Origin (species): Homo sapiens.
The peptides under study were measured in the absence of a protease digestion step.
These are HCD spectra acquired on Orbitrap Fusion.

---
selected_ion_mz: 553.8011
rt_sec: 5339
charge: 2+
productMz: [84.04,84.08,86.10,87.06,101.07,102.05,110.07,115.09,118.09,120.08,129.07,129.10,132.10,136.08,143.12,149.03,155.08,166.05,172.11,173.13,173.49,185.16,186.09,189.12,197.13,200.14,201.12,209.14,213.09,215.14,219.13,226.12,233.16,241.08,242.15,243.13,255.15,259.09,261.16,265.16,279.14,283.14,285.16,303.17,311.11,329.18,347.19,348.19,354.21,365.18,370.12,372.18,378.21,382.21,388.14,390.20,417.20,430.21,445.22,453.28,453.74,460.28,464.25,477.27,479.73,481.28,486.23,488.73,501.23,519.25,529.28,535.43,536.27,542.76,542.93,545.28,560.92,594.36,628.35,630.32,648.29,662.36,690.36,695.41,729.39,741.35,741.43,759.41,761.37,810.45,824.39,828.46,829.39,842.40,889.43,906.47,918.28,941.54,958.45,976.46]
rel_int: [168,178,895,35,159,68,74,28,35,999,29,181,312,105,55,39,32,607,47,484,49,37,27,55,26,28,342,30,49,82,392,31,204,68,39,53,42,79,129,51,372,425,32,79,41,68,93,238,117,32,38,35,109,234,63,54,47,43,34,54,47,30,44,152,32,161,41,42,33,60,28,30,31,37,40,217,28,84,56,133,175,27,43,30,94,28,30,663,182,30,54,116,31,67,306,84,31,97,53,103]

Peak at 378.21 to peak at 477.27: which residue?
The gap amounts to 99.06; the matching residue is valine (V) at residue mass 99.07.

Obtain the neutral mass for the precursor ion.
The neutral mass is 1105.588 Da, from (m/z − 1.00728) × 2.

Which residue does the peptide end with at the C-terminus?
The residue is methionine (M).

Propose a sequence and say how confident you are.
SLFPGQVVIM[Oxidation] [confident]

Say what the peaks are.
immonium Q-NH3 (84.04), immonium L/I (86.10), immonium Q (101.07), y1-CH4SO (102.05), immonium F (120.08), PG internal (155.08), y1 (166.05), a2 (173.13), GQ internal (186.09), b2 (201.12), y2-CH4SO (215.14), y2 (279.14), PGQ internal (283.14), GQV internal (285.16), b3 (348.19), y3 (378.21), PGQV internal (382.21), FPGQ internal (430.21), y4 (477.27), PGQVV internal (481.28), PGQVVI internal (594.36), b6 (630.32), y7-CH4SO (695.41), b7 (729.39), y7 (759.41), b8-H2O (810.45), b8 (828.46), y8 (906.47), b9 (941.54)
Probable co-eluting peptide: FLEEEIQSL, charge 2, m/z 554.28; its peaks: y1 (132.10), y2 (219.13), b2 (261.16), y3 (347.19), b3 (390.20), y4 (460.28), b4 (519.25), b5 (648.29), b6 (761.37), b7 (889.43), b8 (976.46)